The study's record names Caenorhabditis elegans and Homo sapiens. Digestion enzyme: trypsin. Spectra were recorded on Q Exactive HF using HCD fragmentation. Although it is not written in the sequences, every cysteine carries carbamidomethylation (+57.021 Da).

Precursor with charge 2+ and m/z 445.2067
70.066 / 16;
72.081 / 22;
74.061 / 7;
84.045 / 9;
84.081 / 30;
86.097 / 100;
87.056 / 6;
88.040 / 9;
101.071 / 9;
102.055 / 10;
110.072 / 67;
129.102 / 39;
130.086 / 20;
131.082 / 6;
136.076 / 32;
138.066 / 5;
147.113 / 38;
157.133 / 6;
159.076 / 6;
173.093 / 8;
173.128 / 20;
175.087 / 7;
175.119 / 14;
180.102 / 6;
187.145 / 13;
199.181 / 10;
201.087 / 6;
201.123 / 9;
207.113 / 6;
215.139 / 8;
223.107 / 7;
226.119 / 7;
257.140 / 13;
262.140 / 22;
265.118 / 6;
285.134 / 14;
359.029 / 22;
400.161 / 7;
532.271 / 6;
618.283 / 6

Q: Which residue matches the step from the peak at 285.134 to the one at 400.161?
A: The residue matching the gap of 115.027 is aspartate (D), residue mass 115.027.

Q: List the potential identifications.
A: {"HFDLDDK": "98%"}

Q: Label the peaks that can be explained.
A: imm(K-NH3) = 84.081, imm(L/I) = 86.097, imm(D) = 88.040, imm(H) = 110.072, y1-H2O = 129.102, y1-NH3 = 130.086, y1 = 147.113, a2 = 257.140, y2 = 262.140, b2 = 285.134, b3 = 400.161